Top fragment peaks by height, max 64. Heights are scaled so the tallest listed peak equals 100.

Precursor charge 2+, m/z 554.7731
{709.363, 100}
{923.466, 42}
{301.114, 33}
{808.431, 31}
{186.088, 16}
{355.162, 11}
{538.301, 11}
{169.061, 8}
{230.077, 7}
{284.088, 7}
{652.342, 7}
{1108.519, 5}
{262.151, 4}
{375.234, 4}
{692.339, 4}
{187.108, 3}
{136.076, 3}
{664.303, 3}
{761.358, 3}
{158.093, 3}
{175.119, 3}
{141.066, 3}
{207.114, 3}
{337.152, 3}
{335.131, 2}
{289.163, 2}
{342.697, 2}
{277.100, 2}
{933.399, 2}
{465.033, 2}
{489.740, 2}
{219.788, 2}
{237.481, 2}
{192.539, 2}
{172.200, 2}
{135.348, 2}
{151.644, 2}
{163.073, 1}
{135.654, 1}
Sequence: ANDVGNYISR (secure, 99%)
Formula: C46H73N15O17; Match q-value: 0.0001; From protein: Collagen alpha-1(IV) chain (LOC113501211, A0A7E5WD26); Location: 1622-1631; Taxon: Trichoplusia ni; Neutral mass: 1107.532 Da
Annotation: imm(Y) at 136.076, a2+ at 158.093, b2-NH3+ at 169.061, y1+ at 175.119, b2+ at 186.088, int(ND) at 230.077, y2+ at 262.151, b3-NH3+ at 284.088, b3+ at 301.114, y3+ at 375.234, y4+ at 538.301, y5+ at 652.342, y6-NH3+ at 692.339, y6+ at 709.363, y7+ at 808.431, y8+ at 923.466

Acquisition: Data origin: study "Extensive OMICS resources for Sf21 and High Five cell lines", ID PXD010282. Species in the dataset: Spodoptera frugiperda and Trichoplusia ni. Sample conditions: strain: High Five; material: cells; extract: tryptic peptides, high pH reversed-phase prefractionated; method: MaxQuant Andromeda peak list, HCD FTMS. Proteolytic enzyme: trypsin. Where isotope peaks gave a fragment's charge, it was converted to its singly charged m/z.